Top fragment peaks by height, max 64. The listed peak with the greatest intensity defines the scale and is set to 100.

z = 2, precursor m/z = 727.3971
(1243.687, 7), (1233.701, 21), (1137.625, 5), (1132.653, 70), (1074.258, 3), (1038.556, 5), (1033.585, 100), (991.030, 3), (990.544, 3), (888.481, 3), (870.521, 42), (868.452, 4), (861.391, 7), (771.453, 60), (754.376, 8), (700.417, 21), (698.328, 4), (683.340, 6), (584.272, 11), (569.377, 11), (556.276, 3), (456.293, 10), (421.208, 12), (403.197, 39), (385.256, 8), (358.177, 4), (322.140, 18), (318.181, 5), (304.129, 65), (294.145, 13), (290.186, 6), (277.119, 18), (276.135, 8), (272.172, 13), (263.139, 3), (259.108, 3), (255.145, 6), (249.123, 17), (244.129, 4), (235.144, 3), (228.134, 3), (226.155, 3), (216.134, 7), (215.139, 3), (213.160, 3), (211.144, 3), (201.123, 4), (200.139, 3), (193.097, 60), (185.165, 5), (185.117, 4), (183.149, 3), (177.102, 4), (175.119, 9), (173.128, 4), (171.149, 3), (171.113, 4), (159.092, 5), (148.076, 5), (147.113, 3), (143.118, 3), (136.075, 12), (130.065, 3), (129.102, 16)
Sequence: [+57.0215]-YTVYVAMIALPR
Reliability: highly likely, 85%
Mods: carbamidomethylation on the N-terminus
Theoretical neutral mass: 1452.7799 Da
Error: -0.2 ppm
Intensity explained: 78%
Bond coverage: 11 of 11
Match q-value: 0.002
Protein's organism: Drosophila melanogaster
Observed mass: 1452.780 Da
Order not fixed by the main ion series: none
Peak labels:
immonium Y	136.075
int VA-CO	143.118
int VA	171.113
int TV-CO	173.128
y1	175.119
int LP-CO	183.149
a1	193.097
int TV	201.123
int LP	211.144
int VY-CO	235.144
y2-NH3	255.145
int VY	263.139
y2	272.172
a2	294.145
b2-H2O	304.129
b2	322.140
y3	385.256
b3-H2O	403.197
b3	421.208
y4	456.293
a4	556.276
y5	569.377
b4	584.272
b5	683.340
y6	700.417
b6	754.376
y7	771.453
y8	870.521
y9	1033.585
y10	1132.653
y11	1233.701

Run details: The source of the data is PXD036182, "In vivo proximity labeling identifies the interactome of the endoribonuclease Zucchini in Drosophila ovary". Taxon: Drosophila melanogaster. The sample: material: ovary; genotype: transgenic Zucchini-TurboID; treatment: bait: Zucchini-TurboID; extract: streptavidin-enriched biotinylated peptides. Proteolysis: trypsin. The instrument in this experiment was Orbitrap Eclipse; ions were fragmented by HCD.